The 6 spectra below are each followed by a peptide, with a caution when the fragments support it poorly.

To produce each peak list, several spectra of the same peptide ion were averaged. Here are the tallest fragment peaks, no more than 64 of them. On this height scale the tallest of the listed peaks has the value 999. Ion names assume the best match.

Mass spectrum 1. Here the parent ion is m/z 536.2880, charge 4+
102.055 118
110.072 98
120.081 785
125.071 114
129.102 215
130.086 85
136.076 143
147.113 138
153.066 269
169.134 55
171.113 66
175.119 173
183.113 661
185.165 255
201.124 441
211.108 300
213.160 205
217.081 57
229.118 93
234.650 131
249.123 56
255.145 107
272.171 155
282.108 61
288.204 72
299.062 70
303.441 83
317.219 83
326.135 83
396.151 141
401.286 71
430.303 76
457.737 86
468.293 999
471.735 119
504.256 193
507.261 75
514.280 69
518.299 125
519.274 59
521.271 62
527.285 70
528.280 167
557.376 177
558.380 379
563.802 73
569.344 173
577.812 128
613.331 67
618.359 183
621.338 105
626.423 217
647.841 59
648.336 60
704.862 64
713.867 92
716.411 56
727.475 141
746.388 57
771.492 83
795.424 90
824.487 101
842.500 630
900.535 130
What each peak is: 175.12: y1 +R | 272.17: y2 +P | 468.29: y4 +PV | 234.65: y4²⁺ | 569.34: y5 +T | 716.41: y6 +F | 471.74: b8²⁺ | 528.28: b9²⁺ +I | 577.81: b10²⁺ +V | 613.33: b11²⁺ +A | 713.87: b13²⁺ +SN | 255.15: y2-NH3 | 519.27: b9-H2O²⁺ | 647.84: b12-H2O²⁺ | 648.34: b12-NH3²⁺ | 704.86: b13-H2O²⁺ | 102.06: Imm-E | 120.08: Imm-F
Rank 1: RDKEGNEIIVASNFTPVPR [0.99]
Mods: none | Residues whose order the peaks leave open: R1-I8, S12-N13, P16-V17

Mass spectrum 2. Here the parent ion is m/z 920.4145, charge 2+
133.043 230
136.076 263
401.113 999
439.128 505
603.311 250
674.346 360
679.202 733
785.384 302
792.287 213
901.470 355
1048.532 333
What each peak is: 603.31: y5 | 674.35: y6 +A | 901.47: y8 +VQ | 1048.53: y9 +F | 401.11: b3 +Q[-17.0265]EC[+57.0215] | 679.20: b5 +YD | 792.29: b6 +L | 785.38: y7-NH3 | 439.13: internal C[+57.0215]YD | 133.04: Imm-C(cam) | 136.08: Imm-Y
Rank 1: Q[-17.0265]EC[+57.0215]YDLFVQAAQQEK [0.90]
Mods: cyclisation to pyroglutamate on Q1 and carbamidomethylation on C3 | Residues whose order the peaks leave open: Q1-C3, Y4-D5, V8-Q9, A11-K15

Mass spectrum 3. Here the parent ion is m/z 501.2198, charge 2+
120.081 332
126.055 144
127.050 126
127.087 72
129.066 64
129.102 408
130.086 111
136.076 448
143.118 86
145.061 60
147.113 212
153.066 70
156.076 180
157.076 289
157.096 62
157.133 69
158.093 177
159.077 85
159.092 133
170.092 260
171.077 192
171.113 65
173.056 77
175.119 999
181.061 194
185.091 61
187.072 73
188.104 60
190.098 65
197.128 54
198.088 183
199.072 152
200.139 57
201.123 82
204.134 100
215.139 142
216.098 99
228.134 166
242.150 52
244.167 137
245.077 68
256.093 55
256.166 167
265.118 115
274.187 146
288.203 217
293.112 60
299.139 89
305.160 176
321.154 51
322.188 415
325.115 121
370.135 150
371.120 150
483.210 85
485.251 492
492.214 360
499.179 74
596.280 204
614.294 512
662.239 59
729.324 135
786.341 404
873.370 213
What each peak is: 175.12: y1 +R | 322.19: y2 +F | 485.25: y3 +Y | 614.29: y4 +E | 729.32: y5 +D | 786.34: y6 +G | 873.37: y7 +S | 216.10: b2 +QS | 158.09: y1-NH3 | 305.16: y2-NH3 | 596.28: y4-H2O | 299.14: y4-NH3²⁺ | 198.09: b2-H2O | 199.07: b2-NH3 | 256.09: b3-NH3 | 370.14: b4-H2O | 371.12: b4-NH3 | 499.18: b5-H2O | 662.24: b6-H2O | 188.10: a2 | 492.21: prec-H2O²⁺ | 127.05: internal SG-H2O | 145.06: internal SG | 173.06: internal GD | 245.08: internal DE | 265.12: internal EY-CO | 293.11: internal EY | 120.08: Imm-F | 136.08: Imm-Y
Rank 1: QSGDEYFR [0.99]
Mods: none | Residues whose order the peaks leave open: none

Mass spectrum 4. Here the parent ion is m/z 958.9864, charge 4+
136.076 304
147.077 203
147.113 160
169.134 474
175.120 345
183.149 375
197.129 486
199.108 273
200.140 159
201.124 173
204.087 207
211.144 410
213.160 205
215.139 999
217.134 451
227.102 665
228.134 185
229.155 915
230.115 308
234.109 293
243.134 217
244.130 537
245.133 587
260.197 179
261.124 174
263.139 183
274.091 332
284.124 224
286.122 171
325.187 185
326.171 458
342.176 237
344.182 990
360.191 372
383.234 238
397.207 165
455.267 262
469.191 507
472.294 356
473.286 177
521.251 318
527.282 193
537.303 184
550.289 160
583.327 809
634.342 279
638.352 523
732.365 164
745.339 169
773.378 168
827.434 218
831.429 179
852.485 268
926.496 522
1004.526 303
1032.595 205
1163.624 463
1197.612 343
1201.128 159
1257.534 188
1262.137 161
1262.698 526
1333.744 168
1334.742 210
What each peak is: 175.12: y1 +R | 732.37: y7 | 831.43: y8 +V | 230.12: b2 +QT | 521.25: y10-H2O²⁺ | 325.19: b3-H2O | 326.17: b3-NH3
Rank 1: QTLLFSATLEGDAIQDFAERLLEDPVEVSANPSTR [0.60]

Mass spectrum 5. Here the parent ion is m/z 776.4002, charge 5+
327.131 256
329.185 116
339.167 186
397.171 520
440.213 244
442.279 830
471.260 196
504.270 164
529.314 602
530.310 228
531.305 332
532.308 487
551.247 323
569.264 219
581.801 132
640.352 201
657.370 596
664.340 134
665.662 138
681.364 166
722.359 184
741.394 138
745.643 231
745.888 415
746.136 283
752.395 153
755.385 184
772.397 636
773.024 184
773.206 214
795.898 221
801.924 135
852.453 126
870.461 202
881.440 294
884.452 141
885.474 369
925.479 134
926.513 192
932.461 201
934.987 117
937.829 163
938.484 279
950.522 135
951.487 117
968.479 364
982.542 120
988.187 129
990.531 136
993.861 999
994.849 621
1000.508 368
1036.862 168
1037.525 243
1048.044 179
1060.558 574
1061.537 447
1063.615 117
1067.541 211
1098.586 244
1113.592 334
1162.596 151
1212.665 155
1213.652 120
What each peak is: 442.28: y4 | 529.31: y5 +S | 657.37: y6 +Q | 329.19: y6²⁺ | 772.40: y7 +D | 885.47: y8 +I | 1000.51: y9 +D | 1113.59: y10 +I | 1212.67: y11 +V | 801.92: y14²⁺ +FDK | 870.46: y15²⁺ +H | 934.99: y16²⁺ +E | 937.83: y24³⁺ | 993.86: y26³⁺ +PA | 1036.86: y27³⁺ +E | 1060.56: y28³⁺ +A | 1067.54: b11 | 640.35: y6-NH3 | 755.39: y7-NH3 | 982.54: y17-H2O²⁺ | 339.17: b3-H2O | 397.17: b4-NH3 | 569.26: b6-NH3 | 681.36: b7-H2O | 752.40: b8-H2O | 881.44: b9-H2O | 1061.54: b20-NH3²⁺ | 530.31: y5 iso1 | 1213.65: y11 iso1
Rank 1: QLN[+0.9840]GATIAEPAPYRDIQGLEHFDKVIDIDQSPIGR [0.90]
Mods: deamidation on N3 | Residues whose order the peaks leave open: Q1-I7, P10-A11, P12-L19, F22-K24, P32-R35

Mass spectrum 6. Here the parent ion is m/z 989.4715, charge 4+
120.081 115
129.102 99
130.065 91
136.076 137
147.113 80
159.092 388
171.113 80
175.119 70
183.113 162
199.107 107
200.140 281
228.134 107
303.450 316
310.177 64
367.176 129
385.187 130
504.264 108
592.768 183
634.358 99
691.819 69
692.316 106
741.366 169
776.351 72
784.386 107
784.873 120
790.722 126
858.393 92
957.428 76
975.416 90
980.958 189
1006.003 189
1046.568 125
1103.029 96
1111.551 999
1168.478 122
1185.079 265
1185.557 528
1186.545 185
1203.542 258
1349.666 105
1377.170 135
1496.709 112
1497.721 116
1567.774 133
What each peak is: 147.11: y1 +K | 310.18: y2 +Y | 634.36: y5 +PQV | 1046.57: y9 | 1349.67: y12 +TSD | 1496.71: y13 +F | 1567.77: y14 +A | 784.39: y14²⁺ | 1111.55: y20²⁺ | 741.37: y20³⁺ | 1185.08: y21²⁺ +F | 1377.17: y24²⁺ +PTW | 228.13: b2 +QV | 858.39: b8 | 129.10: y1-H2O | 1103.03: y20-NH3²⁺ | 592.77: b11-H2O²⁺ | 691.82: b13-H2O²⁺ | 692.32: b13-NH3²⁺ | 784.87: b14-H2O²⁺ | 200.14: a2 | 171.11: internal PT-CO | 199.11: internal PT | 367.18: internal PTW-H2O | 385.19: internal PTW | 120.08: Imm-F | 136.08: Imm-Y | 159.09: Imm-W | 1497.72: y13 iso1
Rank 1: QVTDGRSNNTEPTWFPDSQNLAFTSDQAGRPQVYK [0.90]
Mods: none | Residues whose order the peaks leave open: Q1-V2, T3-N8, N9-E11, P12-W14, P16-L21, T24-D26, Q27-R30, P31-V33

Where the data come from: Origin (species): Escherichia coli. The method of fragmentation was HCD.